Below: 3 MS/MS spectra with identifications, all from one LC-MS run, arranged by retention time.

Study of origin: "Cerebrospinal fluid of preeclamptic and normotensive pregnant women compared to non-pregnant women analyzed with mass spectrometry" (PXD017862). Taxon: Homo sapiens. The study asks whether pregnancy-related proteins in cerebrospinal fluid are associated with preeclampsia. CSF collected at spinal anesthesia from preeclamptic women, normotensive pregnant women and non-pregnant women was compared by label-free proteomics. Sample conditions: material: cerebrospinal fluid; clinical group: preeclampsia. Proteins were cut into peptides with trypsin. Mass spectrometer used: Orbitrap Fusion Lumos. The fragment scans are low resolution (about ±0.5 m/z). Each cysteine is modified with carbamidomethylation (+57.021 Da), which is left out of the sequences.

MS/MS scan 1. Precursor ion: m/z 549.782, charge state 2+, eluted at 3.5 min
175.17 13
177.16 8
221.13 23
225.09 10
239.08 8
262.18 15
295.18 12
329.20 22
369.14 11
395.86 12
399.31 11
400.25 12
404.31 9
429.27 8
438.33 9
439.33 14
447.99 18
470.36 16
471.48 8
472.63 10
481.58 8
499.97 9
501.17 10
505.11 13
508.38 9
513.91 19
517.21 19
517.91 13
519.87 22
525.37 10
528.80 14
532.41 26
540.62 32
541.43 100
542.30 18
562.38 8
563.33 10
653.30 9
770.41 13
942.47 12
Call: GFSHQGRPGR
Confidence: secure, 99%
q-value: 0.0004
Peak identities: 175.17 [y1] | 177.16 [a2] | 329.20 [y3] | 404.31 [y7²⁺] | 429.27 [b4] | 447.99 [y8²⁺] | 525.37 [y5-NH3] | 540.62 [precursor-H2O²⁺] | 653.30 [y6-NH3] | 770.41 [b7]

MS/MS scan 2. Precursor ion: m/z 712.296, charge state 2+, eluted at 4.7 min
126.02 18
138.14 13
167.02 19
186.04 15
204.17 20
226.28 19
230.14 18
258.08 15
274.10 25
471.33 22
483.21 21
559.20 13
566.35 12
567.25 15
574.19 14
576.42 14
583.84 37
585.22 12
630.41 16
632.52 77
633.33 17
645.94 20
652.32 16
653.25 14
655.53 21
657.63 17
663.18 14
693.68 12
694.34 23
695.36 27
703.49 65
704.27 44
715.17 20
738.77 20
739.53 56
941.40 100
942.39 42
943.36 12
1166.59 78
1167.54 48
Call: CPPQPEHCEGGR
Confidence: probable, 90%
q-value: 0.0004
Peak identities: 230.14 [a2] | 258.08 [b2] | 471.33 [y8²⁺] | 483.21 [b4] | 583.84 [y10²⁺] | 632.52 [y11²⁺] | 703.49 [precursor-H2O²⁺] | 715.17 [y6] | 941.40 [y8] | 942.39 [y8+i] | 1166.59 [y10] | 1167.54 [y10+i]

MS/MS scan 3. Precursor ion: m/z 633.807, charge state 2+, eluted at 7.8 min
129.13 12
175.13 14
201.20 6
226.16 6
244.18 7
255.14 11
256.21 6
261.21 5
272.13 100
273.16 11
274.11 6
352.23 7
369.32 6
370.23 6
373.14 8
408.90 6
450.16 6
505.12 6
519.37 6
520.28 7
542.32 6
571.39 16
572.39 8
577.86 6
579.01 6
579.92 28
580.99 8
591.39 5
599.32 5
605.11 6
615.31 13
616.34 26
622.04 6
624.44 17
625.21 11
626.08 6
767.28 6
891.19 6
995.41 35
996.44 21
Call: VEAENTHVDPR
Confidence: probable, 90%
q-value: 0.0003
Peak identities: 175.13 [y1] | 201.20 [a2] | 255.14 [y2-NH3] | 272.13 [y2 or a3] | 616.34 [a6] | 624.44 [precursor-H2O²⁺] | 995.41 [b9] | 996.44 [b9+i]